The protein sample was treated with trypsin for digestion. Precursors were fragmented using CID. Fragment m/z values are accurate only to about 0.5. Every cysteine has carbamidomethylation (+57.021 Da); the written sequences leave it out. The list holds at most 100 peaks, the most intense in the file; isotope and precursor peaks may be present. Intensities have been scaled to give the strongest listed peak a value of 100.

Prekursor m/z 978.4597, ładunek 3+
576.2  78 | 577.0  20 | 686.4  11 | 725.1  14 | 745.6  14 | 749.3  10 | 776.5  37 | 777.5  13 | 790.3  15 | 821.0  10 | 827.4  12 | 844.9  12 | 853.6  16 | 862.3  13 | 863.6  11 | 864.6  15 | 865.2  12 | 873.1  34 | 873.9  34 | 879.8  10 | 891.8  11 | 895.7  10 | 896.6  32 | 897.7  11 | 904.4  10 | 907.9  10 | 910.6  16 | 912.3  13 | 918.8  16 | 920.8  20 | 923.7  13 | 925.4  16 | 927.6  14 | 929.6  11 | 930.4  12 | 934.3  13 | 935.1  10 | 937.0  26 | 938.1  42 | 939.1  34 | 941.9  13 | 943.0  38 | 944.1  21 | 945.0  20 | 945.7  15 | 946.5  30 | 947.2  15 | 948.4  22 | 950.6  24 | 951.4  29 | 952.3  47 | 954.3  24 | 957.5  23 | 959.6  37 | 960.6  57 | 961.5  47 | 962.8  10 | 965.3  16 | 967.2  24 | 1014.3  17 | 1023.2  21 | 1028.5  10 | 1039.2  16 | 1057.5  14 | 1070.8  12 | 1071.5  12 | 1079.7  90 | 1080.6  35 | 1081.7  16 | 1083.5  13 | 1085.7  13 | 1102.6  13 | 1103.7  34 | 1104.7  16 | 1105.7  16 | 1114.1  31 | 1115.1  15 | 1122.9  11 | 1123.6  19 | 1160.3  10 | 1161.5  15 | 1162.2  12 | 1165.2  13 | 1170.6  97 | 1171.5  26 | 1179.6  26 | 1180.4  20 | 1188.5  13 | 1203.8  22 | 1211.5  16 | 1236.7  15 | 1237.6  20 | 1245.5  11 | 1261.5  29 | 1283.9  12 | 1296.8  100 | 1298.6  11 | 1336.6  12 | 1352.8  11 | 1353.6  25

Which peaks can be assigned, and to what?
576.2	y5
577.0	y5 M+1
745.6	y13^2+
776.5	y7
777.5	y7 M+1
844.9	y15^2+
873.1	b16^2+
873.9	y16^2+
1023.2	b19^2+
1039.2	y19^2+
1057.5	b10 or y10-NH3
1079.7	b20^2+
1103.7	y20^2+
1160.3	y21^2+
1170.6	b11-H2O or b22-H2O^2+
1179.6	b22^2+
1188.5	b11
1203.8	y22^2+
1245.5	b12
1296.8	y24^2+
1336.6	b25^2+

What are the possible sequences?
- DLIADSIETVMGAQHYDANISIPGCDK [0.99]

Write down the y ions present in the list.
y5, y7, y13, y15, y16, y19, y20, y21, y22 and y24.

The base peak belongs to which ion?
The peak at m/z 1296.8 comes from y24^2+, that is, the last 24 residues (ADSIETVMGAQHYDANISIPGCDK), charge 2+.

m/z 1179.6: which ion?
The peak at m/z 1179.6 belongs to b22^2+, i.e. the first 22 residues (DLIADSIETVMGAQHYDANISI), charge 2+.